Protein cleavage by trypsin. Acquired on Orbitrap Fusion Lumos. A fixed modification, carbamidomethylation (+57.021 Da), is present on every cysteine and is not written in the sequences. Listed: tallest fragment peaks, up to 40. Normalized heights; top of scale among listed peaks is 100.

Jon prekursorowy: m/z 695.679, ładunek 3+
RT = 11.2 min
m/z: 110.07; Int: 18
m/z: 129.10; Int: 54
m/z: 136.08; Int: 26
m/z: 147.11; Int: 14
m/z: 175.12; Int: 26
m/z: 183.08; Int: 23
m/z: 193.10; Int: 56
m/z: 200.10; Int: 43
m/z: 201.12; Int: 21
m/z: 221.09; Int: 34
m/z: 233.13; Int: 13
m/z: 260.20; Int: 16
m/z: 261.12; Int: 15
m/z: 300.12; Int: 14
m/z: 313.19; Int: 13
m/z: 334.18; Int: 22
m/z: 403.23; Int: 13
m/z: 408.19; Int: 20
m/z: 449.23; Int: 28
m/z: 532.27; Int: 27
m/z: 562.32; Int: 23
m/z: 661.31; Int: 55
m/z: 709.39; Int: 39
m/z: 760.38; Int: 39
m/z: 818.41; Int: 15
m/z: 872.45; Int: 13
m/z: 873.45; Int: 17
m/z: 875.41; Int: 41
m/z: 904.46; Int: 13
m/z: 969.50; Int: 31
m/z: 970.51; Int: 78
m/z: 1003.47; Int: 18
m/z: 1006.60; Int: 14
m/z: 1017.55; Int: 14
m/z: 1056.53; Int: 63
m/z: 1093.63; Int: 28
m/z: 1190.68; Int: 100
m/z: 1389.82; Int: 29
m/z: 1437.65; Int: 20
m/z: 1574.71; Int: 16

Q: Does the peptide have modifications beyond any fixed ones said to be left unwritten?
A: No, nothing to report.

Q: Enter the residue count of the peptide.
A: The peptide has 18 residues.

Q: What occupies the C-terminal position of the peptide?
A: R (arginine).

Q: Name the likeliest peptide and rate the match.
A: AQLVVHSAFEQDVEELDR
How sure: 99%
Next best: none close

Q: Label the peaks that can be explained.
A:
m/z 110.07: immonium H
m/z 175.12: y1
m/z 183.08: b2-NH3
m/z 200.10: b2
m/z 313.19: b3
m/z 403.23: y3
m/z 532.27: y4
m/z 661.31: y5
m/z 760.38: y6
m/z 875.41: y7
m/z 1003.47: y8
m/z 1437.65: y12
m/z 1574.71: y13

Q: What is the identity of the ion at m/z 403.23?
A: The ion y3 gives the peak at m/z 403.23; it corresponds to the last 3 residues (LDR), charge 1+.

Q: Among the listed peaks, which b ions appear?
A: b2 and b3.